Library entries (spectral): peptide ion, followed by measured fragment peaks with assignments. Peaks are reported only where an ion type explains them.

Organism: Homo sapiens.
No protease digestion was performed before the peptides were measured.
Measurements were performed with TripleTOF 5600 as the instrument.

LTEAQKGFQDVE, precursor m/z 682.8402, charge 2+
BEGIN PEAKS
148.061 [16%] (y1),
197.132 [16%] (b2-H2O),
215.138 [20%] (b2),
397.214 [16%] (b4-H2O),
543.273 [15%] (b5),
559.769 [15%] (b10^2),
728.396 [27%] (b7),
822.384 [12%] (y7),
933.423 [13%] (y8-NH3),
1003.489 [23%] (y9-H2O),
1003.516 [14%] (b9),
1021.491 [27%] (y9),
1100.532 [14%] (b10-H2O),
1101.541 [19%] (b10-NH3),
1118.548 [100%] (b10),
1132.506 [14%] (y10-H2O),
1150.538 [33%] (y10),
1199.626 [17%] (b11-H2O)
END PEAKS
Match confidence: 0.99

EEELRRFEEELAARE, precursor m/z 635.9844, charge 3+
BEGIN PEAKS
102.056 [32%] (a1),
120.081 [45%] (imm. F),
231.097 [29%] (a2),
241.079 [39%] (b2-H2O),
259.091 [32%] (b2),
287.133 [21%] (y2-NH3),
446.240 [28%] (y4),
506.936 [31%] (y12^3),
559.314 [59%] (y5),
592.963 [100%] (y14^3),
630.297 [25%] (precursor-NH3^3),
674.308 [33%] (b10^2),
688.353 [47%] (y6),
817.410 [39%] (y7),
943.472 [21%] (b7-NH3),
1089.518 [38%] (b8),
1218.551 [25%] (b9),
1501.759 [38%] (y12-NH3),
1531.747 [47%] (b12),
1602.768 [26%] (b13),
1630.831 [24%] (y13-NH3),
1758.877 [52%] (b14),
1776.919 [64%] (y14)
END PEAKS
Match confidence: 0.99

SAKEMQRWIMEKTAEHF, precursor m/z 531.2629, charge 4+
BEGIN PEAKS
110.073 [89%] (imm. H),
120.082 [59%] (imm. F),
131.082 [69%] (a2),
159.088 [26%] (imm. W),
166.085 [32%] (y1),
285.133 [27%] (y2-H2O),
303.146 [100%] (y2),
338.145 [19%] (AEH internal),
416.215 [41%] (b4),
432.188 [30%] (y3),
439.191 [22%] (TAEH internal),
503.227 [73%] (y4),
545.248 [24%] (EMQR internal),
604.269 [64%] (y5),
631.306 [15%] (b10^2),
715.358 [20%] (y11-H2O^2),
732.358 [27%] (y6),
831.418 [22%] (b7),
1390.644 [54%] (b11),
1518.768 [19%] (b12),
1619.790 [15%] (b13),
1835.844 [25%] (y14),
1945.925 [49%] (y15-H2O),
1963.937 [69%] (y15)
END PEAKS
Match confidence: 0.99

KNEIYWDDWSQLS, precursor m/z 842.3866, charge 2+
BEGIN PEAKS
101.072 [52%] (imm. Q),
136.076 [95%] (imm. Y),
159.090 [100%] (imm. W),
219.134 [21%] (y2),
226.117 [93%] (b2-NH3),
243.141 [31%] (b2),
329.179 [37%] (y3-H2O),
354.172 [72%] (b3-H2O),
372.190 [27%] (b3),
417.141 [36%] (WDD internal),
457.279 [17%] (a4),
475.226 [17%] (b7^2),
485.270 [43%] (b4),
580.202 [21%] (YWDD internal),
620.341 [21%] (a5),
648.335 [35%] (b5),
834.401 [23%] (b6),
949.435 [20%] (b7),
1064.473 [26%] (b8),
1447.618 [28%] (b11-H2O),
1465.635 [20%] (b11)
END PEAKS
Match confidence: 0.99